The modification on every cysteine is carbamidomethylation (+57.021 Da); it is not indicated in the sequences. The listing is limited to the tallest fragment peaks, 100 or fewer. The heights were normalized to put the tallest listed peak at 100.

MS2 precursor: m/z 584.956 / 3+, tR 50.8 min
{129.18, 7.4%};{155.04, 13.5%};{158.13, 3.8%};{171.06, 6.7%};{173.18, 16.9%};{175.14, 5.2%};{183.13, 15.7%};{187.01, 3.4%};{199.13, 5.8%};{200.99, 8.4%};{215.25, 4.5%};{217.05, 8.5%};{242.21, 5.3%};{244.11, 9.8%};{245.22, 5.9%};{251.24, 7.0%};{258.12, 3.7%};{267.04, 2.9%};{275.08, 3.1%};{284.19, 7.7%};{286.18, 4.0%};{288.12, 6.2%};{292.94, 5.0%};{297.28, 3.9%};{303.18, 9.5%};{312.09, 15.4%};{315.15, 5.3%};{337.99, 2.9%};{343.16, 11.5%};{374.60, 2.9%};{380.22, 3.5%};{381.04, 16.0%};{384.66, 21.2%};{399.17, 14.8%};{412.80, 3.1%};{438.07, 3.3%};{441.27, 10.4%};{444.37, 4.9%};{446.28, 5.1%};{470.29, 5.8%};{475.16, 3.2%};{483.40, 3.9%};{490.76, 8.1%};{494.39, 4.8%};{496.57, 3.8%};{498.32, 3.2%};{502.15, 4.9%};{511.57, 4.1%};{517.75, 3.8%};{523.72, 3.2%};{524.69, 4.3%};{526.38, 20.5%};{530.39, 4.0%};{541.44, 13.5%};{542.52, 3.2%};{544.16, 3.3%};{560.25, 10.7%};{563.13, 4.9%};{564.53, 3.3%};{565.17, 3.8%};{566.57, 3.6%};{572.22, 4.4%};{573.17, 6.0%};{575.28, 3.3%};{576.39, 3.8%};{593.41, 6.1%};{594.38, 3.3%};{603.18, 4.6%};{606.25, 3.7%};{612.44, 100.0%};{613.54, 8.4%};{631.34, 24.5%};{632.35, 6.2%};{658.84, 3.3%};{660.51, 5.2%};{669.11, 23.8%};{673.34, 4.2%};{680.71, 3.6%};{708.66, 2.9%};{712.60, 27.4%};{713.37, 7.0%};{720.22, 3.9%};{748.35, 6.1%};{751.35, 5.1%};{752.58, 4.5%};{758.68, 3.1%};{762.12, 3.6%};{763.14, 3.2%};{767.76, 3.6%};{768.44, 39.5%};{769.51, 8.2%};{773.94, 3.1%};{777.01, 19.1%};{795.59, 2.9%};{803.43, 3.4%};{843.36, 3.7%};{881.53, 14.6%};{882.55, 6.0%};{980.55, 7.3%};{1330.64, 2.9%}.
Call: EAESLGDAVLHAQEAGR (near certain)
Modified residues: none
Elemental formula: C72H117N23O28
Calculated monoisotopic mass: 1751.8438 Da
Explained intensity: 55%
Bonds covered: 12 of 16
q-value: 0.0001
Protein: PTS fructose transporter subunit IIA (BK022_20445, A0A1S1P2A8)
Precursor neutral mass: 1751.846 Da
Stretches of unproven order: E1-A2, G6-D7, Q13-E14, A15-G16
Explained peaks:
612.44  y12++
768.44  y7+
712.60  y14++
631.34  y6+
669.11  y13++
384.66  y7++
526.38  y10++
777.01  y15++
173.18  a2+
183.13  b2-H2O+
312.09  b3-H2O+
399.17  b4-H2O+
881.53  y8+
560.25  y5+
441.27  y8++
303.18  y3+
200.99  b2+
769.51  y7+ M+1
490.76  y9++
980.55  y9+
632.35  y6+ M+1
882.55  y8+ M+1
175.14  y1+
751.35  y7-NH3+
286.18  y3-NH3+
530.39  b5+
158.13  y1-NH3+

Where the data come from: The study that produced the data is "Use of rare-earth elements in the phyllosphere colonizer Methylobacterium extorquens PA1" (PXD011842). Material from Methylorubrum extorquens PA1 was analysed. Experimental condition: strain: PA1; material: bacterial cells. The proteins had been digested by trypsin. Spectra from Orbitrap Fusion, fragmentation method HCD. Fragment m/z values are accurate only to about 0.5.